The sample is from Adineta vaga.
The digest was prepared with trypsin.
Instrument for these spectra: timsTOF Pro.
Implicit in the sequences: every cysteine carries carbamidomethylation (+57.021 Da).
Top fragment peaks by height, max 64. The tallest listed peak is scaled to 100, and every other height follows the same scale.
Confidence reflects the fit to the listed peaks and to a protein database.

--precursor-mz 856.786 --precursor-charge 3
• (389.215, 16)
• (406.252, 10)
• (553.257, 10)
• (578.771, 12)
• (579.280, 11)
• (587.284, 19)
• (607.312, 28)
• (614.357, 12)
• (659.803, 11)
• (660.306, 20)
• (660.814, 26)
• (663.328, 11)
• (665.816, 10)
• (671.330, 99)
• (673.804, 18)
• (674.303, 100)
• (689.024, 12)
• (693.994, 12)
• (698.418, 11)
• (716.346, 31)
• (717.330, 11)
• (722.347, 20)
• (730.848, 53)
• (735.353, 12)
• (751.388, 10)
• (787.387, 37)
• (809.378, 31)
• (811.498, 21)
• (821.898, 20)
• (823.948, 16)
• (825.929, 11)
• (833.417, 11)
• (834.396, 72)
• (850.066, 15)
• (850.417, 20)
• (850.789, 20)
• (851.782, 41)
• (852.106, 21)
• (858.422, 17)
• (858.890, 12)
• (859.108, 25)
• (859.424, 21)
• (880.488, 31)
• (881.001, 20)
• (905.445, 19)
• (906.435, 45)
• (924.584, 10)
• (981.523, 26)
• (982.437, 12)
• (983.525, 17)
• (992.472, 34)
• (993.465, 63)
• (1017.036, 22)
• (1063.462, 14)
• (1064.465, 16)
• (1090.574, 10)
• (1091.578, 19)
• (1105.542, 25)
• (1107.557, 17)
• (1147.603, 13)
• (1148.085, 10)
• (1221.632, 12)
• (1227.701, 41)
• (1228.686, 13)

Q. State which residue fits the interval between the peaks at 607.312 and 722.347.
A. The distance between the peaks is 115.035, which fits the residue mass of aspartate (D), 115.027.

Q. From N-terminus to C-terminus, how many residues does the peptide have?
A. It has 23 residues.

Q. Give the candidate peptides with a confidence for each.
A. VRETVLILSTDPAHNISDAFNQK (99%)

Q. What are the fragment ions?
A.
y3 389.215
y5 607.312
y6 722.347
y7 809.378
y10^2 587.284
y12^2 671.330
b6 698.418
b7 811.498
b7^2 406.252
b8 924.584
b11 1227.701
b11^2 614.357
b15^2 823.948
b16^2 880.488
b18^2 981.523
b19^2 1017.036
b20^2 1090.574
b21^2 1147.603
y8-17 905.445
y10-17^2 578.771
y18-18^2 983.525
y21-18^2 1148.085
prec-18^3 850.789

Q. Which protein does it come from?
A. ATPase ASNA1 homolog (EDS130_LOCUS40374, A0A815QNH3, Adineta ricciae), residues 52 to 74 (other genes whose proteins hold it: 5).

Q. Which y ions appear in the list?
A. y3, y5, y6, y7, y10 and y12.

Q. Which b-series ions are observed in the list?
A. b6, b7, b8, b11, b15, b16, b18, b19, b20 and b21.

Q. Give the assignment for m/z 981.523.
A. The annotation at m/z 981.523 is b18^2, which stands for the first 18 residues (VRETVLILSTDPAHNISD), charge 2+.